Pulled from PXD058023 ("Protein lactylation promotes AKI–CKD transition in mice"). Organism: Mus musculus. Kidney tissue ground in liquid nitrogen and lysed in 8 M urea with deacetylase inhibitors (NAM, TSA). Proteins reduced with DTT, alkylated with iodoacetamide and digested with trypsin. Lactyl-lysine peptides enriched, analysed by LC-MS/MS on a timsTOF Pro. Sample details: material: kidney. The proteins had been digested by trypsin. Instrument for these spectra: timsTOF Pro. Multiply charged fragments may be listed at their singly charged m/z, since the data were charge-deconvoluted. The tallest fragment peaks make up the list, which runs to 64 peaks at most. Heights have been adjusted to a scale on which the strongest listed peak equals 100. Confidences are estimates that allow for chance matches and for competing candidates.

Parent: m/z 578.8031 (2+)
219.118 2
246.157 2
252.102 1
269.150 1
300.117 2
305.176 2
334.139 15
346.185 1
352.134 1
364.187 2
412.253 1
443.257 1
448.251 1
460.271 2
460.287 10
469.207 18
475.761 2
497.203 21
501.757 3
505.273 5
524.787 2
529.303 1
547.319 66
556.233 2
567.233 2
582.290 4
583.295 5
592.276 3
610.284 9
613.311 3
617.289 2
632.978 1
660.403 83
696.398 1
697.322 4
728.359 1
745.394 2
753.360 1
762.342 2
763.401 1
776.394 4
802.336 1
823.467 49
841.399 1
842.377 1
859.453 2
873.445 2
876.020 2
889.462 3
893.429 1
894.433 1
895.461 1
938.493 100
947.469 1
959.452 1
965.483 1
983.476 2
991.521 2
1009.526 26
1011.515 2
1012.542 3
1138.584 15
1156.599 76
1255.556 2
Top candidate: FADYISK(hib)AR
Chance of being right: 90%
Modified residues: hydroxyisobutyrylation on K7
Molecular formula: C53H81N13O16
Precursor mass error: -0.7 ppm
Matched intensity: 84%
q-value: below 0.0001
Source protein: PRA1 family protein 3 (Arl6ip5, Q8R5J9)
Protein positions: 179-187
Species: Mus musculus
Precursor neutral mass: 1155.592 Da
Order not fixed by the main ion series: A8-R9
Peak assignments:
- y7, 938.493
- y5, 660.403
- prec, 1156.599
- y4, 547.319
- y6, 823.467
- y8, 1009.526
- b4, 497.203
- a4, 469.207
- b3, 334.139
- y3, 460.287
- b5, 610.284
- y8^2+, 505.273
- b6, 697.322
- a5, 582.290
- b5-18, 592.276
- y8-18, 991.521
- y2, 246.157
- internal YIS, 364.187
- y4-18, 529.303
- y3-17, 443.257